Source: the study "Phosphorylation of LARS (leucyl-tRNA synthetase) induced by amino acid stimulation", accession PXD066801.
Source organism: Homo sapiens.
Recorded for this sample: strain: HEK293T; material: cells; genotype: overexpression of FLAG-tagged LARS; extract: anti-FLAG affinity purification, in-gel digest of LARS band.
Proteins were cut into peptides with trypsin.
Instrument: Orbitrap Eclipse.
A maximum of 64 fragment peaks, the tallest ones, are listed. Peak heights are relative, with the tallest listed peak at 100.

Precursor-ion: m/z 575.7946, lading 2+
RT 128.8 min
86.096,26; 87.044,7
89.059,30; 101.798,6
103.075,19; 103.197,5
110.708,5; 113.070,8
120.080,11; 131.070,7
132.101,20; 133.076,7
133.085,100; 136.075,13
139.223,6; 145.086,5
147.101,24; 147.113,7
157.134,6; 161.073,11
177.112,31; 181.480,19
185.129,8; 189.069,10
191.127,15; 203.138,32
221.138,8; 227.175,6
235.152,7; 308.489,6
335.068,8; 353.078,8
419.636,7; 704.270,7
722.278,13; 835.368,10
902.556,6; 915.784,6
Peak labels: 203.138 -> y2 | 86.096 -> imm L/I | 132.101 -> y1 | 722.278 -> b7 | 161.073 -> a2 | 120.080 -> imm F | 189.069 -> b2 | 835.368 -> b8 | 185.129 -> y2-H2O | 704.270 -> b7-H2O
Best candidate: GMEFEGAIIAL - secure
Modified residues: none | Backbone bonds with an ion: 5 of 10 | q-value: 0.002 | Organism: Homo sapiens | Specificity: one end was not made by the enzyme | Order not fixed by the main ion series: G1-M2, E3-A7